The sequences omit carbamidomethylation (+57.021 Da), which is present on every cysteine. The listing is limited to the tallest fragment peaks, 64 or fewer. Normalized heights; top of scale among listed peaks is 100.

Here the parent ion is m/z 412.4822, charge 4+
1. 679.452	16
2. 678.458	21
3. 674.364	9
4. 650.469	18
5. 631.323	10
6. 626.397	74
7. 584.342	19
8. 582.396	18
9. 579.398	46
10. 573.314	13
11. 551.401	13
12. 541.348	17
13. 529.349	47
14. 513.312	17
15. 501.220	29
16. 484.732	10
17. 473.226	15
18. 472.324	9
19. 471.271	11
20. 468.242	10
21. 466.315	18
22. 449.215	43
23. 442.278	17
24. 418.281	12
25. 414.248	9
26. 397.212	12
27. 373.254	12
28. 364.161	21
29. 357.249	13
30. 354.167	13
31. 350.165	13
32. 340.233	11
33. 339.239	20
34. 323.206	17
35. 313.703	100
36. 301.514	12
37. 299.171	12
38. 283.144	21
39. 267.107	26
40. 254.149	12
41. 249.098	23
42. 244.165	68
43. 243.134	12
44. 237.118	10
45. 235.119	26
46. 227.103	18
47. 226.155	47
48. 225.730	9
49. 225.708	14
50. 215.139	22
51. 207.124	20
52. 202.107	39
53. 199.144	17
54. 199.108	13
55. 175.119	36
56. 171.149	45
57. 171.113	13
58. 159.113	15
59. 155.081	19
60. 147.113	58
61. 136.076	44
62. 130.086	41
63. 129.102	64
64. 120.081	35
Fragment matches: 147.113: y1 | 244.165: y2 | 357.249: y3 | 582.396: y5 | 679.452: y6 | 267.107: b2 | 364.161: b3 | 501.220: b4 | 449.215: b8^2 | 484.732: b9^2 | 129.102: y1-H2O | 130.086: y1-NH3 | 226.155: y2-H2O | 339.239: y3-H2O | 249.098: b2-H2O | 473.226: a4 | 323.206: int. PPK | 468.242: int. PELGA | 631.323: int. PHPELG
Call: [Acetyl]-SHPHPELGAPPKLPK
Est. probability: 99%
Alternative assignments: none
Modifications: acetylation on the N-terminus | Formula: C76H119N21O20 | Monoisotopic mass: 1645.8940 Da | Matched intensity: 36% | Bonds covered: 9 of 14 | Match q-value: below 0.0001 | Precursor neutral mass: 1645.900 Da

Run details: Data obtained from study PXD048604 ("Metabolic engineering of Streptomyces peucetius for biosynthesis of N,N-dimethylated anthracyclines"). organism=Streptomyces peucetius subsp. caesius. The peptides result from digestion with trypsin. Fragment spectra were generated by HCD and measured on Q Exactive HF.